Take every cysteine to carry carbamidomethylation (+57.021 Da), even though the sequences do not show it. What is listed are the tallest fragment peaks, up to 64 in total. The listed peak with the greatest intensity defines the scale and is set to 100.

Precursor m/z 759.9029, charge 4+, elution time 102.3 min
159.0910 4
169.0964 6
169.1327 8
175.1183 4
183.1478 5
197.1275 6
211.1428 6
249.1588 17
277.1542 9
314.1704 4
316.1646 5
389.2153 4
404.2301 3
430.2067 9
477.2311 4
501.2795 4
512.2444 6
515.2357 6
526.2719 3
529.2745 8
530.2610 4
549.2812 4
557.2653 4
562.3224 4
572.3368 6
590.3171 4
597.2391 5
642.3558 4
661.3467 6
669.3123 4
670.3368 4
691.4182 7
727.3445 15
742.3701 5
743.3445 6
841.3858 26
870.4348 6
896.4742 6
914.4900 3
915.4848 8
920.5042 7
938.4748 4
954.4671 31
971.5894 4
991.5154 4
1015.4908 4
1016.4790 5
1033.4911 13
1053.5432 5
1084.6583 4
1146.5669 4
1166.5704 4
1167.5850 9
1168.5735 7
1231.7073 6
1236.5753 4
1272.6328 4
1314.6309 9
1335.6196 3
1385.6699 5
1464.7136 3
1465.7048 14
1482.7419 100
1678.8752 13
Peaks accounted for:
1482.7419	y15
954.4671	y10
841.3858	y9
249.1588	a2
727.3445	y8
1465.7048	y15-NH3
1033.4911	b10
1678.8752	y17
1314.6309	y13
277.1542	b2
1167.5850	y12
430.2067	int(PAFN)
529.2745	int(PAFNV)
169.1327	int(PV-CO)
169.0964	int(PA)
896.4742	y18 2+
197.1275	int(PV)
211.1428	int(LP)
661.3467	b6
316.1646	int(PAF)
1053.5432	y11
1016.4790	b10-NH3
1385.6699	y14
183.1478	int(LP-CO)
1015.4908	b10-H2O
1146.5669	b11
590.3171	b5
642.3558	int(PAFNVI)
314.1704	int(IAE)
670.3368	y7
389.2153	y4
477.2311	b4
562.3224	a5
526.2719	y5
1464.7136	y15-H2O
Best hit: YIAELAGNSNIVLPVPAFNVINGGSHAGNK - 99%
Theoretical neutral mass: 3035.5829 Da
Intensity explained: 73%
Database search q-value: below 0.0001
Protein match: Enolase (g.32430, A0A1B6FWI2)
Protein positions: 40-69
Order not shown by the fragments: Y1-I2, A3-E4, G7-N10, P14-V15, G24-S25, A27-K30

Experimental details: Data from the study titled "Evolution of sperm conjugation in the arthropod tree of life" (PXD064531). Experimental condition: organism: Cuerna striata; material: spermatostyles (pooled from several males); extract: SDS-PAGE gel slice, in-gel tryptic digest; fraction: gel slice 3. Enzyme: trypsin. Mass spectrometer: Orbitrap Fusion Lumos.